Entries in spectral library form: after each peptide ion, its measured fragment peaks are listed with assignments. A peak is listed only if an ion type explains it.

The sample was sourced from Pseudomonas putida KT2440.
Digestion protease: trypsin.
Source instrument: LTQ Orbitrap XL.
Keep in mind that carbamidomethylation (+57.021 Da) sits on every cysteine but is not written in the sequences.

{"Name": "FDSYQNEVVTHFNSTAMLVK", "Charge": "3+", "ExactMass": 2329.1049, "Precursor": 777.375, "productMz": [235.107, 246.181, 263.101, 332.124, 350.133, 574.294, 624.820, 674.355, 723.890, 788.414, 845.429, 863.465, 900.950, 909.461, 990.995, 1010.526, 1034.502, 1147.585, 1248.633, 1347.693], "relInt": [60, 20, 100, 22, 42, 5, 18, 5, 6, 5, 51, 13, 44, 26, 5, 30, 33, 19, 35, 19], "annotation": ["a2", "y2", "b2", "b3-H2O", "b3", "y10²⁺", "y11²⁺", "y12²⁺", "y13²⁺", "y14²⁺", "y15²⁺", "y8", "y16-NH3²⁺", "y16²⁺", "y17²⁺", "y9", "y18²⁺", "y10", "y11", "y12"]}
Est. probability: 0.99